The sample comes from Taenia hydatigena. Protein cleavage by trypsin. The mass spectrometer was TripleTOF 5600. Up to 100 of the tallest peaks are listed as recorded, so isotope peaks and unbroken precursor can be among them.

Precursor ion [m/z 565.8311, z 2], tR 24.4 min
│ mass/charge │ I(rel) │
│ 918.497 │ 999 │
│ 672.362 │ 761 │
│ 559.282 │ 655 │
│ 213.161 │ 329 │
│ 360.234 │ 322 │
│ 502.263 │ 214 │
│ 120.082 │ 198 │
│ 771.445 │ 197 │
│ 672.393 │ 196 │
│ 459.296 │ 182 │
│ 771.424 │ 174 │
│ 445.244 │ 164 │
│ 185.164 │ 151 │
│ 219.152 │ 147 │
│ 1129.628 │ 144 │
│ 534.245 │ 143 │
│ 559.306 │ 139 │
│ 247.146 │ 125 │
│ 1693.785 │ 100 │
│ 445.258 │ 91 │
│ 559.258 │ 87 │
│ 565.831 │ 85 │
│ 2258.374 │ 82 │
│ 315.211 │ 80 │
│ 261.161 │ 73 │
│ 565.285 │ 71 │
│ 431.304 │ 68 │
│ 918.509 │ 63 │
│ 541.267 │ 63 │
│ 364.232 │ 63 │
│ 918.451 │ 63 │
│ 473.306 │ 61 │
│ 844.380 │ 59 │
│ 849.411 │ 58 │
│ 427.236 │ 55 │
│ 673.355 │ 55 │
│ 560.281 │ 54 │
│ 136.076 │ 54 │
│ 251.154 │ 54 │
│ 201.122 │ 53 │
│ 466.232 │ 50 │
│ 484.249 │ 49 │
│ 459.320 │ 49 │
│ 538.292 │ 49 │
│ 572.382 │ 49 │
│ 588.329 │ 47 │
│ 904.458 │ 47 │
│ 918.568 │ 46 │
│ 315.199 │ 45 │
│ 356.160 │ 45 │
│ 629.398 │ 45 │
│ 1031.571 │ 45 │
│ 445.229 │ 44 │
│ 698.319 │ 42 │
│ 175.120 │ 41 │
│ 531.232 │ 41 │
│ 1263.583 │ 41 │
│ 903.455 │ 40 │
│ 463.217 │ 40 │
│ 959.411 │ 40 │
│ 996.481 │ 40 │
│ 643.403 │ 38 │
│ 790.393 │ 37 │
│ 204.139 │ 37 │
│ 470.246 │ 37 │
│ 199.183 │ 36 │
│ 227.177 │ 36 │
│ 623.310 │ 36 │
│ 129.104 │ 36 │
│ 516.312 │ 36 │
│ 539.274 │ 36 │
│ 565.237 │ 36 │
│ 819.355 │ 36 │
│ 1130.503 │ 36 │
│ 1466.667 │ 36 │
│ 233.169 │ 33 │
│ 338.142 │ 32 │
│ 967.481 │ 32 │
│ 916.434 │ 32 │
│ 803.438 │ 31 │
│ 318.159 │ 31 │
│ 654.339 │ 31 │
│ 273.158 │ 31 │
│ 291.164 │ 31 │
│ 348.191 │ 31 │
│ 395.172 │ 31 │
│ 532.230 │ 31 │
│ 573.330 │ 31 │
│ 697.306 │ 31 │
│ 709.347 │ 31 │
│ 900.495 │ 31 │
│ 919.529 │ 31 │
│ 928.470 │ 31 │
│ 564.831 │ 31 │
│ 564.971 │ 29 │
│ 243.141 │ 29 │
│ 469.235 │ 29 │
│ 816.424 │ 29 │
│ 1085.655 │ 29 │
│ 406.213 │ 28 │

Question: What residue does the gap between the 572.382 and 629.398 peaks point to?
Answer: gap=57.016; residue=glycine (G); residue mass=57.021

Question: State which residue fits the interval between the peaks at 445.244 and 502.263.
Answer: Measured gap 57.019 versus residue mass 57.021: a match to glycine (G).

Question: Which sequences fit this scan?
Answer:
  VIFVLGGPGSGK [99%]

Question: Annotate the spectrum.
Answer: Imm-F (120.082), y1-H2O+ (129.104), a2+ (185.164), b2+ (213.161), int. FV-CO (219.152), int. FV (247.146), int. IF (261.161), y3-H2O+ (273.158), y3+ (291.164), y4+ (348.191), b3+ (360.234), y5-H2O+ (427.236), a4+ (431.304), y5+ (445.244), b4+ (459.296), y6-H2O+ (484.249), y6+ (502.263), y7-H2O+ (541.267), y7+ (559.282), y7+ isotope (560.281), prec++ (565.831), b5+ (572.382), b6+ (629.398), y8+ (672.362), y9+ (771.445), y10-H2O+ (900.495), y10+ (918.509), y11+ (1031.571)

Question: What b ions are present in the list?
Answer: b2, b3, b4, b5 and b6.

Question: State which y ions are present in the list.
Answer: y3, y4, y5, y6, y7, y8, y9, y10 and y11.

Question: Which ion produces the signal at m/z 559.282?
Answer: The peak at m/z 559.282 comes from y7+, that is, the last 7 residues (GGPGSGK), charge 1+.